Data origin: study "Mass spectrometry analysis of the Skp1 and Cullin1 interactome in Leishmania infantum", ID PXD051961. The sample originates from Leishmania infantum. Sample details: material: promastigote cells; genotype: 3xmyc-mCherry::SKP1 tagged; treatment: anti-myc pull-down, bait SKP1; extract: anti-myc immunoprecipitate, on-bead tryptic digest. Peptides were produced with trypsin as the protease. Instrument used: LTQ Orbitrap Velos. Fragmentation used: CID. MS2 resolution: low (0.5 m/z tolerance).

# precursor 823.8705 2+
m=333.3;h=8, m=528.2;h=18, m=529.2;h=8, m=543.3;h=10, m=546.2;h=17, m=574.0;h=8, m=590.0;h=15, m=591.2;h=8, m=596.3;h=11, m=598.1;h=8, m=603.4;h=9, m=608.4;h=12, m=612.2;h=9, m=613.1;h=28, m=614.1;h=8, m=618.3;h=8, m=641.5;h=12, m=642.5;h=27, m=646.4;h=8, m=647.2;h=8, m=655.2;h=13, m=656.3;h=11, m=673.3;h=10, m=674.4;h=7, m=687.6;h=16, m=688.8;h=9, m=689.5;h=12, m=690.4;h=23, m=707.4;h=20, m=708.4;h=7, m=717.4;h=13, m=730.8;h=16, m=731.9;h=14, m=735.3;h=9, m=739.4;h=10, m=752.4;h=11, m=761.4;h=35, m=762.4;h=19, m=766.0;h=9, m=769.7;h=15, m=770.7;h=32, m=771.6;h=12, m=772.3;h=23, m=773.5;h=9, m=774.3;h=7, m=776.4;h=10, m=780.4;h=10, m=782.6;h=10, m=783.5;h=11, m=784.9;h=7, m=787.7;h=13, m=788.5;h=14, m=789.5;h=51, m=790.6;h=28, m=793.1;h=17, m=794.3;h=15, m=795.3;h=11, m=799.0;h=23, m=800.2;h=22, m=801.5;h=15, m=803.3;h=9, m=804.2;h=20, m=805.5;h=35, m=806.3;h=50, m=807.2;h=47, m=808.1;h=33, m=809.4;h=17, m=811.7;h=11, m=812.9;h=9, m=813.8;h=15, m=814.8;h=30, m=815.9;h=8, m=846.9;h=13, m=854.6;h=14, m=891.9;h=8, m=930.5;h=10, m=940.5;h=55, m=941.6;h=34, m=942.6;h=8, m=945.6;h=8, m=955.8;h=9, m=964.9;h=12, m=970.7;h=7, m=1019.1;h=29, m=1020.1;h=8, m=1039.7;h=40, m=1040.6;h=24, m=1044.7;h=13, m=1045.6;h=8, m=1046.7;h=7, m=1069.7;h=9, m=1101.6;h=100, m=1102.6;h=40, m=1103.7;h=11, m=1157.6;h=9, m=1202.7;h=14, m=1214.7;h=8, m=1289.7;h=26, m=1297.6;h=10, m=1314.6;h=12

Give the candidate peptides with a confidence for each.
NNESYVSYEEVASR
Assignment confidence: 99%

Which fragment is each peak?
y3 +ASR: 333.3
y8: 940.5
y9 +V: 1039.7
y10 +Y: 1202.7
y11 +S: 1289.7
b5: 608.4
b6 +V: 707.4
b11: 1314.6
b7-H2O: 776.4
b6-NH3 or y6: 690.4
parent-H2O++: 814.8
b6 13C: 708.4
y8 13C: 941.6
y9 13C: 1040.6

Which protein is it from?
Repeat_of_uncharacterized_function_(DUF1126)/EF-hand_domain_pair_-_putative (LINF_270014900, A0A6L0XHG9), residues 592 to 605.